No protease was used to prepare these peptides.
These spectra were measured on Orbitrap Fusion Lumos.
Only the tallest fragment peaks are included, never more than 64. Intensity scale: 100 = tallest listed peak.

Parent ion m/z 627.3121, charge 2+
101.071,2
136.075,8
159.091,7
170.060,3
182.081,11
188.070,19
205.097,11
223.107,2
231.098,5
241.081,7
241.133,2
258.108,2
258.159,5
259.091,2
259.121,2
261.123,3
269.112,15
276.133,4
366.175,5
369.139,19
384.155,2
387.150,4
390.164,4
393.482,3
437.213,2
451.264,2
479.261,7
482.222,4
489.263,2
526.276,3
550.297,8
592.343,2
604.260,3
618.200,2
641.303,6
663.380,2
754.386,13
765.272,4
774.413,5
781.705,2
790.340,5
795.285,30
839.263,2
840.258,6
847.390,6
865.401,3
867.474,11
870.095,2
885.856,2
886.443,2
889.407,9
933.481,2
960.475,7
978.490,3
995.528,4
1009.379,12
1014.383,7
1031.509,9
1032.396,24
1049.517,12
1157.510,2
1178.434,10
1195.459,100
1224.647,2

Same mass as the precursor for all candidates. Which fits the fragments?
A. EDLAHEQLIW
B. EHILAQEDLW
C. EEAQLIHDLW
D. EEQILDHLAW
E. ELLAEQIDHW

D, i.e. EEQILDHLAW. Matches (b and y ions) = 2 for A, 2 for B, 4 for C, 12 for D and 2 for E.

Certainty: 99%
Fragment annotation:
m/z 101.07: immonium Q
m/z 159.09: immonium W
m/z 205.10: y1
m/z 231.10: a2
m/z 241.08: b2-H2O
m/z 259.09: b2
m/z 276.13: y2
m/z 366.18: internal LDH
m/z 369.14: b3-H2O
m/z 387.15: b3
m/z 437.21: internal DHLA
m/z 479.26: internal ILDH
m/z 482.22: b4-H2O
m/z 489.26: y8-H2O^2
m/z 526.28: y4
m/z 641.30: y5
m/z 754.39: y6
m/z 847.39: b7-H2O
m/z 865.40: b7
m/z 867.47: y7
m/z 960.48: b8-H2O
m/z 978.49: b8
m/z 995.53: y8
m/z 1031.51: b9-H2O
m/z 1049.52: b9